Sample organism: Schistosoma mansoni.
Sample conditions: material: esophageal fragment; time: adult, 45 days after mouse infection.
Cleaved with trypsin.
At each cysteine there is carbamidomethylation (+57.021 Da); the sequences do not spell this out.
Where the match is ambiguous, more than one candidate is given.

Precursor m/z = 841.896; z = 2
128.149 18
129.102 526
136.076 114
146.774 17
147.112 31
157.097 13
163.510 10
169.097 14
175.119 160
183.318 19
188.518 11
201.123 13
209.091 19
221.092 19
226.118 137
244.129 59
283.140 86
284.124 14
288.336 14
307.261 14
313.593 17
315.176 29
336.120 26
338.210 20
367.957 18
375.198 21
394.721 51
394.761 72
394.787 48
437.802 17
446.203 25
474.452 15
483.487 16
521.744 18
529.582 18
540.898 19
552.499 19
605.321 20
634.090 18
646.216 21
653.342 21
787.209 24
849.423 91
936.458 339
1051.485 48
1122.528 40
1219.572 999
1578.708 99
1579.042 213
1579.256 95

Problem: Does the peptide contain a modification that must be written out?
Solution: Negative.

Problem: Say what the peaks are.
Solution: y(1) +R = 175.119 | y(6) = 849.423 | y(7) +S = 936.458 | y(8) +D = 1051.485 | y(9) +A = 1122.528 | y(10) +P = 1219.572 | b(2) +YG = 221.092 | b(3) +D = 336.120 | b(4)-H2O = 446.203 | PA internal = 169.097 | DK internal = 244.129 | PAD internal = 284.124 | imm Y = 136.076

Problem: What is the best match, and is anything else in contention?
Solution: YGDKPADSPYLWDR (0.99)

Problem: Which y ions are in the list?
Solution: y1, y6, y7, y8, y9 and y10.